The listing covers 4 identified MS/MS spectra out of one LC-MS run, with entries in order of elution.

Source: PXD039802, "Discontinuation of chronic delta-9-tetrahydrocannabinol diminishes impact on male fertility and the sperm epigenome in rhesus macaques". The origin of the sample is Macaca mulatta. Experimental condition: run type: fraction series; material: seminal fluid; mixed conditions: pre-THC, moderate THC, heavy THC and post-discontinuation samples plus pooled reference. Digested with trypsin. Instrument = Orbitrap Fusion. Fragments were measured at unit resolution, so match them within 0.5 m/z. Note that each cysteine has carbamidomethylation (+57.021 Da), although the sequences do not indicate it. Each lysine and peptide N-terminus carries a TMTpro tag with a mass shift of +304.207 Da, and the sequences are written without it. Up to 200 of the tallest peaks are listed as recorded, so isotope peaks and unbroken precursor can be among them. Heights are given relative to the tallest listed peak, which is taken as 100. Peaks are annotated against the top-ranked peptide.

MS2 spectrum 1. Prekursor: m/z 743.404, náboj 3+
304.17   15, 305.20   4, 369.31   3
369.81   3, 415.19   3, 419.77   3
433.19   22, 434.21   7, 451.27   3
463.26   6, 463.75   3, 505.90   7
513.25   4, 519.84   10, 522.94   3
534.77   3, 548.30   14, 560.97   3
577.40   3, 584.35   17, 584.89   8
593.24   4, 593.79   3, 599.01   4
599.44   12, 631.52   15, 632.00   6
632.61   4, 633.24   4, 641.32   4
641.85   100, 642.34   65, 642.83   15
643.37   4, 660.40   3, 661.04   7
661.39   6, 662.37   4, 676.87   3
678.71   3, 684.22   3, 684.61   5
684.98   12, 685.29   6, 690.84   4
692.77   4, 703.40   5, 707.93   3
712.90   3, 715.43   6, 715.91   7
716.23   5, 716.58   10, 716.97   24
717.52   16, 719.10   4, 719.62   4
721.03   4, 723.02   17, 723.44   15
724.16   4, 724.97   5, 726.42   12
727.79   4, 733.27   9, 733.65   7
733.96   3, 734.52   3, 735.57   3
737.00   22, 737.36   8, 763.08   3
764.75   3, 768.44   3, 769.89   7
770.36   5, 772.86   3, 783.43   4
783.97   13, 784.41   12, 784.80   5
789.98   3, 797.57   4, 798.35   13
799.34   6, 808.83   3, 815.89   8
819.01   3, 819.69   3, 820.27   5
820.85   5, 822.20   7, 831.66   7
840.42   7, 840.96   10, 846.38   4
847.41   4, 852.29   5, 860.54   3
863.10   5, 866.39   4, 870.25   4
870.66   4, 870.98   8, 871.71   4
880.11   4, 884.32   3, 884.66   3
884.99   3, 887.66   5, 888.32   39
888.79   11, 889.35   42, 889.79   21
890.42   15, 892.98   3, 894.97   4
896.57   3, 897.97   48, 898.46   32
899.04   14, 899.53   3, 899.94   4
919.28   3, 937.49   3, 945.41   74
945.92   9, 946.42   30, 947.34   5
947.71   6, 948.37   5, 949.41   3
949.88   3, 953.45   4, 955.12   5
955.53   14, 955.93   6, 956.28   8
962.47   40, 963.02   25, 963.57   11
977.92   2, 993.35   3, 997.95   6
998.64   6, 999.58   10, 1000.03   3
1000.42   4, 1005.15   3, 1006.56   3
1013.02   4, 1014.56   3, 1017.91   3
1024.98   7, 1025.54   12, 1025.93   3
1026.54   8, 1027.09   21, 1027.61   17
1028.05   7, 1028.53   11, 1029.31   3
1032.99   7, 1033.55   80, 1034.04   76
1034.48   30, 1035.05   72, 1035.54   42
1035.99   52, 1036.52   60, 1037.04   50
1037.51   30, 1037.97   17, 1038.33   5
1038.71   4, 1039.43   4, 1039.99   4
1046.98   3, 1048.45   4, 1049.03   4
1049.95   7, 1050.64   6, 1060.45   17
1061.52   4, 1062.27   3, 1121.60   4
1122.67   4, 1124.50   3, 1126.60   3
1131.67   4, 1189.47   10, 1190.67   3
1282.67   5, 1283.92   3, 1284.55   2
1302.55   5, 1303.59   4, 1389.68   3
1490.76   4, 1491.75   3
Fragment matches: 304.17 y2, 433.19 y3, 434.21 y3 isotope, 519.84 b4++, 548.30 y4, 584.35 b5++, 641.85 b6++, 661.39 y5, 783.97 b8++, 798.35 y6, 799.34 y6 isotope, 840.96 b9++, 897.97 b10++, 945.41 y7, 962.47 b11++, 1027.09 b12++, 1060.45 y8, 1061.52 y8 isotope, 1189.47 y9, 1190.67 y9 isotope, 1282.67 b6, 1302.55 y10, 1303.59 y10 isotope, 1389.68 y11, 1490.76 y12, 1491.75 y12 isotope
Match: KTSLEDFHLDEER picked at isotope +1 (confidence 0.99)

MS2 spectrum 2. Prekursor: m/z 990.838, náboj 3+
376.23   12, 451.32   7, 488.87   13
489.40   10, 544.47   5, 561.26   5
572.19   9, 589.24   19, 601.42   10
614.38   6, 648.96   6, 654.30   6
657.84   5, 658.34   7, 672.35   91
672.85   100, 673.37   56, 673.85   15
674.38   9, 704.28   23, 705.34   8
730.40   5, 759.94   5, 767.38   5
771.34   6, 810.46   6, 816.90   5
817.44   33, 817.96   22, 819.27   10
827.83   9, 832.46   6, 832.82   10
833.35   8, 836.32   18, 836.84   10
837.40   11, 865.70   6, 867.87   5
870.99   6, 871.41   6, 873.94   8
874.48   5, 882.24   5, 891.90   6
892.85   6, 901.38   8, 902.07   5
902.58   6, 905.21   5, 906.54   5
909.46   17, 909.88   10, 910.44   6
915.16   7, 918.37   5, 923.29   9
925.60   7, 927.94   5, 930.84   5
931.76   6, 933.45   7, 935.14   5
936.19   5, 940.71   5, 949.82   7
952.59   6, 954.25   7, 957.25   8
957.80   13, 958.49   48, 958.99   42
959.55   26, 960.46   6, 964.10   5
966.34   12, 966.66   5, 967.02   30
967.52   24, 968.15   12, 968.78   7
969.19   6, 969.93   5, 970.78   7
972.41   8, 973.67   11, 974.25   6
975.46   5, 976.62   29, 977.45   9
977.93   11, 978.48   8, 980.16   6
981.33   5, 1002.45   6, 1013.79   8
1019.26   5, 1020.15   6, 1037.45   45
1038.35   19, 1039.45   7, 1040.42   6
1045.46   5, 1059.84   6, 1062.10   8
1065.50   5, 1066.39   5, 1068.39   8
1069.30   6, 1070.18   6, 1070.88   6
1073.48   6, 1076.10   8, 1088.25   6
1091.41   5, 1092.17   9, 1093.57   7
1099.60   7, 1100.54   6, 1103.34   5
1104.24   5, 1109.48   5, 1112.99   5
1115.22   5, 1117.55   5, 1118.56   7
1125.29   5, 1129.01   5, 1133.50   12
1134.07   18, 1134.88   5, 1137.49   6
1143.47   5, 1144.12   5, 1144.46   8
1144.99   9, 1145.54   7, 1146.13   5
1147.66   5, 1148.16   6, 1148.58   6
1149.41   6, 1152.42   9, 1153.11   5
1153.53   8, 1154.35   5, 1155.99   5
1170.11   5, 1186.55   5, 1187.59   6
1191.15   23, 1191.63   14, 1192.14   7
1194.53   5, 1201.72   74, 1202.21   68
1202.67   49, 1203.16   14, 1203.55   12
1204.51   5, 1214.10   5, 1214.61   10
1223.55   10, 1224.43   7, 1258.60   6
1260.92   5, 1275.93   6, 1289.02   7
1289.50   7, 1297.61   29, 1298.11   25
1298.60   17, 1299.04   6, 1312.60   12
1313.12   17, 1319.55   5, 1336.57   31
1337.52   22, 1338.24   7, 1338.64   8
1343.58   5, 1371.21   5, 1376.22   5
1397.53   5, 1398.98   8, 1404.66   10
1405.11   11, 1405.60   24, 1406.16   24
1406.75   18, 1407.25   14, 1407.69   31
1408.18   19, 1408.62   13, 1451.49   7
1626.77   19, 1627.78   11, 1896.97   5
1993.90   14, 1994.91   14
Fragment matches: 376.23 b1, 488.87 b4++, 544.47 b3, 572.19 y5-NH3, 589.24 y5, 704.28 y6, 705.34 y6 isotope, 817.44 b11++, 819.27 y7, 833.35 y21+++, 873.94 b12++, 909.46 b13++, 966.34 y8, 967.02 b14++, 976.62 b4, 977.45 b4 isotope, 1037.45 y9, 1038.35 y9 isotope, 1134.07 b17++, 1152.42 y10, 1191.15 b18++, 1223.55 y11, 1224.43 y11 isotope, 1297.61 y22++, 1313.12 b20++, 1336.57 y12, 1337.52 y12 isotope, 1993.90 y19, 1994.91 y19 isotope
Match: APAKPPGSGFDLADAFDDQDNGR picked at isotope +1 (confidence 0.99)

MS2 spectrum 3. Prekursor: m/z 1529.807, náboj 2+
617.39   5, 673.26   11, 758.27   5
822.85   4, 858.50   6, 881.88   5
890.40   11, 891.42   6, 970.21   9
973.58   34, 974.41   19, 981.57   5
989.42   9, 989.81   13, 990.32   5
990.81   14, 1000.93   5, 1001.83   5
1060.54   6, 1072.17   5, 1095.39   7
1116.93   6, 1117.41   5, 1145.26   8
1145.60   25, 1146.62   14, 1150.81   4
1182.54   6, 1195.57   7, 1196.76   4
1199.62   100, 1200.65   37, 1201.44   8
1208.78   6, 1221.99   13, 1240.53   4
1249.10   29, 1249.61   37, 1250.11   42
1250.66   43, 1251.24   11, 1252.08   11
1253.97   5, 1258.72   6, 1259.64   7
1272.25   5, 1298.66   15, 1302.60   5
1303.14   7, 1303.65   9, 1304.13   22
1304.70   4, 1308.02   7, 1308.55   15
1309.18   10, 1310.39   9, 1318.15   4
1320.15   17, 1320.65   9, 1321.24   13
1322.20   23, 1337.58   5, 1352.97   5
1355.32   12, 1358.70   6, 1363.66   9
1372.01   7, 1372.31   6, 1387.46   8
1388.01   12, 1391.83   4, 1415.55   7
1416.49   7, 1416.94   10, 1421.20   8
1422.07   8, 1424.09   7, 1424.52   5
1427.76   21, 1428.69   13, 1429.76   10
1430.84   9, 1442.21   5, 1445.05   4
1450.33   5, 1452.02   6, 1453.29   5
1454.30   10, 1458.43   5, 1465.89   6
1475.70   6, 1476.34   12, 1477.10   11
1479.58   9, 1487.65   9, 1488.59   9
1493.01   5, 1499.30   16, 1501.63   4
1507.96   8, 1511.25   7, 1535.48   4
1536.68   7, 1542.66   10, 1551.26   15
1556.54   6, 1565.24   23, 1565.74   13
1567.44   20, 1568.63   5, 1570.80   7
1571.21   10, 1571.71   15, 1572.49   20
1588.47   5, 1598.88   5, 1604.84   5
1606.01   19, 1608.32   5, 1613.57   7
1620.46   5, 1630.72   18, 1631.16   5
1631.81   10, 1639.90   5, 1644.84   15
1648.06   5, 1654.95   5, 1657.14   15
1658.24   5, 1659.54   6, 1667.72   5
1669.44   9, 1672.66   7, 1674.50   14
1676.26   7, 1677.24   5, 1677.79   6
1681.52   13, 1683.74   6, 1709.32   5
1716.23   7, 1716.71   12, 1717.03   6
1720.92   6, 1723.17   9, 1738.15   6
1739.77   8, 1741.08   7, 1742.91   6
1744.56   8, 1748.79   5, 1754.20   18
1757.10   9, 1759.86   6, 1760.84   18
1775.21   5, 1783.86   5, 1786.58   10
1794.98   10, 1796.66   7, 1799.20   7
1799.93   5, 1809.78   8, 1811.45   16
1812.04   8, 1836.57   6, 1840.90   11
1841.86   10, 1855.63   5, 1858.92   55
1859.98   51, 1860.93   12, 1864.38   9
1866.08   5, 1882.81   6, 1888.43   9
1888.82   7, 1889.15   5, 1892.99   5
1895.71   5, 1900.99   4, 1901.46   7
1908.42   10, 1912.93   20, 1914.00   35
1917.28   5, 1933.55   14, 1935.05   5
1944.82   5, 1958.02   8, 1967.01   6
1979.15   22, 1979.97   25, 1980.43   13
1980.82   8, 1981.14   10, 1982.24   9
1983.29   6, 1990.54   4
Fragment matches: 617.39 b3, 858.50 b5, 890.40 y10, 891.42 y10 isotope, 973.58 b6, 974.41 b6 isotope, 989.42 y11, 1145.60 b8, 1146.62 b8 isotope, 1199.62 y13, 1200.65 y13 isotope, 1258.72 b9, 1298.66 y14, 1358.70 a10, 1427.76 y15, 1428.69 y15 isotope, 1542.66 y16, 1630.72 b12, 1742.91 b13-NH3, 1759.86 b13, 1799.93 y18, 1840.90 b14-H2O, 1858.92 b14, 1859.98 b14 isotope, 1912.93 y19
Match: QALQLDGDLQEDEVPIVGIMATGGGAR picked at isotope +1 (confidence 0.85)

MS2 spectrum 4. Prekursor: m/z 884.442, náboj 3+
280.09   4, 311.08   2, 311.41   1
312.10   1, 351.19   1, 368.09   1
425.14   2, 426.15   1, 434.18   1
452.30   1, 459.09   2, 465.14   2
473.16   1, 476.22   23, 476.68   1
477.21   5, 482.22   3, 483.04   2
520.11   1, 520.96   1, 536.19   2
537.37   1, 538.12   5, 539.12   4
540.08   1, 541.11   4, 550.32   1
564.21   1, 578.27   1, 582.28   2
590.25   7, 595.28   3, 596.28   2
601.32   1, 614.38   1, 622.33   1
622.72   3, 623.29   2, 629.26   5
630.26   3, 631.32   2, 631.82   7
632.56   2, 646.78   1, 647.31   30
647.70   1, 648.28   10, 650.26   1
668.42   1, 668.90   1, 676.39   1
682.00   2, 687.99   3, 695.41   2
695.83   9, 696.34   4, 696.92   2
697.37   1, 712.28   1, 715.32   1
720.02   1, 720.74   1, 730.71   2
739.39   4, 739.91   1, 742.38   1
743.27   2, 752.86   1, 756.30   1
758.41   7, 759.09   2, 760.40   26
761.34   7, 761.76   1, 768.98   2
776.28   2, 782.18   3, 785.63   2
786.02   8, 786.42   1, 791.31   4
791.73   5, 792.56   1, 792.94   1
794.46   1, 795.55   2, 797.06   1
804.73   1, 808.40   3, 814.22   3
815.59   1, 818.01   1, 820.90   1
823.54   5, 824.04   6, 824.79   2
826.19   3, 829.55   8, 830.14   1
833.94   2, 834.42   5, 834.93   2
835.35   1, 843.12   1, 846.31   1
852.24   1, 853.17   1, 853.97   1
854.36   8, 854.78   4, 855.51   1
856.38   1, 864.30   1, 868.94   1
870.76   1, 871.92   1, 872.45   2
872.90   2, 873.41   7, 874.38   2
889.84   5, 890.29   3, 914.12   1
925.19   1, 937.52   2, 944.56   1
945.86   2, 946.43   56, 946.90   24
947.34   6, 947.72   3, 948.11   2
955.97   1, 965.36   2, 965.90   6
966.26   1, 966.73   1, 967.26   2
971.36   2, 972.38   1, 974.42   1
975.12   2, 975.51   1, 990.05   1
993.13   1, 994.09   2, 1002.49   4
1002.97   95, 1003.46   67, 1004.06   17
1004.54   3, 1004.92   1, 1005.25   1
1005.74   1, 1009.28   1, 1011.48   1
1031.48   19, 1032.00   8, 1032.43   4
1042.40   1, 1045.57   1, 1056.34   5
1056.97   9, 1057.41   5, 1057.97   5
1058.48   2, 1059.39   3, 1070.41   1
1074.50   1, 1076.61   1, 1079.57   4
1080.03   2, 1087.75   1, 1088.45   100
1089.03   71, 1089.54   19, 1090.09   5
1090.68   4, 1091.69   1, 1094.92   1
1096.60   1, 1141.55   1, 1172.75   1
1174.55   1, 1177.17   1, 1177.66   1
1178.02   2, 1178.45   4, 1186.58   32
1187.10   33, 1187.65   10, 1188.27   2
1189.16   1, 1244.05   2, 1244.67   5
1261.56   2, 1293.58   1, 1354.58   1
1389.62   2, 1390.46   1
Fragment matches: 280.09 y2, 476.22 y4, 590.25 y5, 629.26 y6-H2O, 647.31 y6, 695.83 b9++, 739.39 b10++, 760.40 y7, 761.34 y7 isotope, 808.40 b4, 854.36 b12++, 873.41 y8, 874.38 y8 isotope, 946.43 b14++, 1002.97 b15++, 1031.48 b16++, 1088.45 b17++, 1187.10 b19++, 1244.67 b8-H2O, 1261.56 y12
Match: ENFLHMSVQSDDALLGNPVNF (confidence 0.99)